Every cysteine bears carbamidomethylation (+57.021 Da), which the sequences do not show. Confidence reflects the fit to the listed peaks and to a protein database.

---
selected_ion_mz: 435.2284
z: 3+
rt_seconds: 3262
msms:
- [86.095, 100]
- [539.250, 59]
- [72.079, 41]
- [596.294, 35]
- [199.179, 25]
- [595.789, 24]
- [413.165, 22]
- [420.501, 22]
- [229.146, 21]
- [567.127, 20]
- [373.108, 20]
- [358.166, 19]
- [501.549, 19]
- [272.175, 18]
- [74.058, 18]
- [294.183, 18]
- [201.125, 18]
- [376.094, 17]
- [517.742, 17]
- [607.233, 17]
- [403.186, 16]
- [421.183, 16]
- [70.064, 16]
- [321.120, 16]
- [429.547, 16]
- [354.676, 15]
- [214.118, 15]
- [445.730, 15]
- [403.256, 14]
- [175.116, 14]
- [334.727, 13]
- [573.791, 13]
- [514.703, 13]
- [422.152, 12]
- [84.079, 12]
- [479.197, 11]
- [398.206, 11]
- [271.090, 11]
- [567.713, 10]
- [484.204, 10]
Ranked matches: no reliable match
Neutral mass: 1302.663 Da

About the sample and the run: The sample under study is from Haloferax mediterranei ATCC 33500. Protein digestion was performed with trypsin. MS2 fragmentation method: CID.